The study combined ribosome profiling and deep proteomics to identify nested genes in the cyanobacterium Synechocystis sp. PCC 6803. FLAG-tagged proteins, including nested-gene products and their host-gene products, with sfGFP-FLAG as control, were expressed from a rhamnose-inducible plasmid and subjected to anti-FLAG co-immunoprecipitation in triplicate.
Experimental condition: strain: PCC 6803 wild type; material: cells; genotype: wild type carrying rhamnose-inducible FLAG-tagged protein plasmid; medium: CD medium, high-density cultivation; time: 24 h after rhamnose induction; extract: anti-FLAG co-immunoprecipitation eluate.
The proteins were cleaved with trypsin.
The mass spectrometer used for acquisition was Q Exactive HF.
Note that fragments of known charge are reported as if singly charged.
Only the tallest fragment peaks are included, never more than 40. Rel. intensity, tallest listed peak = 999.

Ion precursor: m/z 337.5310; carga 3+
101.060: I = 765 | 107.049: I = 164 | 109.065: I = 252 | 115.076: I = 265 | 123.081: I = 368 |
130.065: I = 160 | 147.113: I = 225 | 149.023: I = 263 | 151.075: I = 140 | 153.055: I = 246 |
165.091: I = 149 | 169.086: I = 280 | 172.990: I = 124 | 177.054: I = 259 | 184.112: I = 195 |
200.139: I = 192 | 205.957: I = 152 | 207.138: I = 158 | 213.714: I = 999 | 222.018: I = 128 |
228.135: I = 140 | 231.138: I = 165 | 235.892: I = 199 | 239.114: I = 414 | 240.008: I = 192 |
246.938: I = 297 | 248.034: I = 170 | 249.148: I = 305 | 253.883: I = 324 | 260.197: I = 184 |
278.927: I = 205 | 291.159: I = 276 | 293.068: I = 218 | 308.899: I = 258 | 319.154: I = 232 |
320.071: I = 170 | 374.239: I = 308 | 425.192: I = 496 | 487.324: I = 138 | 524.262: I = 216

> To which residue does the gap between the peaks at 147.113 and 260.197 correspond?
Gap of 113.084 observed, consistent with residue mass 113.084 for leucine or isoleucine (L/I).

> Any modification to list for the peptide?
No, none to report.

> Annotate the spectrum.
147.11 = y1 +K, 260.20 = y2 +L, 374.24 = y3 +N, 487.32 = y4 +I, 239.11 = b2 +TH, 425.19 = b3 +W, 524.26 = b4 +V

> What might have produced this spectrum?
THWVINLK 99%

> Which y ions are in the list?
y1, y2, y3 and y4.

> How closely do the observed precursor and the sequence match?
Calculated m/z: 337.5309; error: +0.3 ppm.

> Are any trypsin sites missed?
Zero.

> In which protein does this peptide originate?
Adenylate kinase 1 (adk1, P73302), residues 111 to 118.